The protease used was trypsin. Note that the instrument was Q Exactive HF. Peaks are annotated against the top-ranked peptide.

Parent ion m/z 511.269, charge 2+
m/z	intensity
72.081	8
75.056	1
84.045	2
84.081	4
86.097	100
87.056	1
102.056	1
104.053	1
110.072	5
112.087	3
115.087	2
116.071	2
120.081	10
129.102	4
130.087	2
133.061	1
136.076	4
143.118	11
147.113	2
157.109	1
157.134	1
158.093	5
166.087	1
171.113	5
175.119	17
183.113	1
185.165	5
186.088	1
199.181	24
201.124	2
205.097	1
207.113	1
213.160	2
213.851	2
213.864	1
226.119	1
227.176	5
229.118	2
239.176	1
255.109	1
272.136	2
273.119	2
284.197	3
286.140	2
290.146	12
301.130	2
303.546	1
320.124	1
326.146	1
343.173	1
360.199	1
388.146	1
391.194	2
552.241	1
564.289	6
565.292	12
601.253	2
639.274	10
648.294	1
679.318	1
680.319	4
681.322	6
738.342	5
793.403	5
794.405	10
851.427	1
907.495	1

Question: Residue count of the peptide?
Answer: The peptide has 9 residues.

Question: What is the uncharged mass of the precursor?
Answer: Taking the proton mass 1.00728 off the m/z and then multiplying by 2 gives 1020.523 Da.

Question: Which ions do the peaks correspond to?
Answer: {"175.119": "y1", "290.146": "y2", "552.241": "y4", "639.274": "y5", "738.342": "y6", "851.427": "y7", "171.113": "b2", "284.197": "b3", "157.109": "y1-H2O", "158.093": "y1-NH3", "272.136": "y2-H2O", "273.119": "y2-NH3", "388.146": "y3-NH3", "143.118": "a2", "185.165": "internal IV-CO", "199.181": "internal II-CO", "213.160": "internal IV", "227.176": "internal II", "72.081": "V immonium", "86.097": "L/I immonium", "112.087": "R-NH3 immonium", "120.081": "F immonium"}

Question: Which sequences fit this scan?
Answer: GIIVSFDDR (0.99)

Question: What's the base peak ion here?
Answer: Identity of m/z 86.097: L/I immonium - the immonium ion of leucine or isoleucine.

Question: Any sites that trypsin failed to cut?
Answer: None were missed.

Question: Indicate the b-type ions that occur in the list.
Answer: b2 and b3.

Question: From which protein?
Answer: 3'-5' exonuclease DinG (dinG, Q99U34), residues 850 to 858.